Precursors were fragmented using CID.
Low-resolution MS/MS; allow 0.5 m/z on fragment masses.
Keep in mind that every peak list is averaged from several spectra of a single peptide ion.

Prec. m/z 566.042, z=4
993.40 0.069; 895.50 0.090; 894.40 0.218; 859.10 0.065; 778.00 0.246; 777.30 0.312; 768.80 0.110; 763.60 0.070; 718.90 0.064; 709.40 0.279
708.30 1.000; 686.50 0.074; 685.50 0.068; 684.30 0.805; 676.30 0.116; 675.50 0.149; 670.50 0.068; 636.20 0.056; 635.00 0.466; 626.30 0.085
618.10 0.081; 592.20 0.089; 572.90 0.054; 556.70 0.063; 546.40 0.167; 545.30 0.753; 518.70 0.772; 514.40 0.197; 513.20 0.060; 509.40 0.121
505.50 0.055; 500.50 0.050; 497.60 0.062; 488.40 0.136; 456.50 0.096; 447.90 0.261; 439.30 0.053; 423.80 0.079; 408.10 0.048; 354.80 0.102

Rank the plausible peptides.
LDKDTLQNVLQVWYGPDEK
How sure: high, 99%

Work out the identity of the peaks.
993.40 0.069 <none>; 895.50 0.090 <none>; 894.40 0.218 <y7>; 859.10 0.065 <b14++>; 778.00 0.246 <none>; 777.30 0.312 <b13++>; 768.80 0.110 <b13-H2O++ or b13-NH3++>; 763.60 0.070 <none>; 718.90 0.064 <none>; 709.40 0.279 <y6 13C>
708.30 1.000 <y6>; 686.50 0.074 <b6>; 685.50 0.068 <none>; 684.30 0.805 <b12++>; 676.30 0.116 <none>; 675.50 0.149 <b12-H2O++>; 670.50 0.068 <none>; 636.20 0.056 <none>; 635.00 0.466 <b11++>; 626.30 0.085 <none>
618.10 0.081 <y10++>; 592.20 0.089 <none>; 572.90 0.054 <none>; 556.70 0.063 <none>; 546.40 0.167 <y5 13C>; 545.30 0.753 <y5>; 518.70 0.772 <none>; 514.40 0.197 <b9++>; 513.20 0.060 <none>; 509.40 0.121 <none>
505.50 0.055 <b9-H2O++>; 500.50 0.050 <none>; 497.60 0.062 <none>; 488.40 0.136 <y4>; 456.50 0.096 <none>; 447.90 0.261 <y7++>; 439.30 0.053 <none>; 423.80 0.079 <none>; 408.10 0.048 <none>; 354.80 0.102 <y6++>